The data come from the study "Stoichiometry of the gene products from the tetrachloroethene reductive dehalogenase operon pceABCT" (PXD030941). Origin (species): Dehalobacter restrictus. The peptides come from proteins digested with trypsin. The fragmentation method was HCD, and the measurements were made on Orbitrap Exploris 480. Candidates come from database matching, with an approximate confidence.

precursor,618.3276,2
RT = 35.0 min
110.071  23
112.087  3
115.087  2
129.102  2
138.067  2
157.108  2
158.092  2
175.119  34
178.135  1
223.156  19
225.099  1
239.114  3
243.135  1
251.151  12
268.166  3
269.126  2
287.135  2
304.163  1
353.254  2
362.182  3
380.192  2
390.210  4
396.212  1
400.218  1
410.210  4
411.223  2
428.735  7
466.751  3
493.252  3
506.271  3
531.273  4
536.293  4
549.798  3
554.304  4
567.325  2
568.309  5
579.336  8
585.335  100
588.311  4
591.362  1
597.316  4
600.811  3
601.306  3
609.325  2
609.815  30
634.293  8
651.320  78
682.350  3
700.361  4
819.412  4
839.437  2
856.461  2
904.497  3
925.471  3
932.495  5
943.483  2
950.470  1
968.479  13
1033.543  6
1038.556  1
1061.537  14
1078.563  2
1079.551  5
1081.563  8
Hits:
1. HIERDPALER, very high
Modifications: none; Calculated monoisotopic mass: 1234.6418 Da; Mass error: -1.0 ppm; Share of listed intensity explained: 86%; Backbone bonds with an ion: 8 of 9; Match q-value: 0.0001; Observed mass: 1234.641 Da
Ion assignments: y(1) 175.119, y(2) 304.163, y(5) 585.335, y(6) 700.361, y(7) 856.461, y(7)^2 428.735, y(8)^2 493.252, y(9)^2 549.798, b(2) 251.151, b(3) 380.192, b(4) 536.293, b(5) 651.320, b(7) 819.412, b(7)^2 410.210, b(8) 932.495, b(8)^2 466.751, b(9) 1061.537, b(9)^2 531.273, y(1)-H2O 157.108, y(1)-NH3 158.092, y(2)-NH3 287.135, y(3)-NH3 400.218, y(5)-H2O 567.325, y(5)-NH3 568.309, y(6)-H2O 682.350, y(7)-NH3 839.437, y(8)-NH3 968.479, y(9)-NH3 1081.563, b(3)-H2O 362.182, b(5)-NH3 634.293, a(2) 223.156, a(8) 904.497, a(9) 1033.543, precursor-H2O^2 609.325, precursor-NH3^2 609.815, int. IE 243.135, int. PALE 411.223, H immonium 110.071, R-NH3 immonium 112.087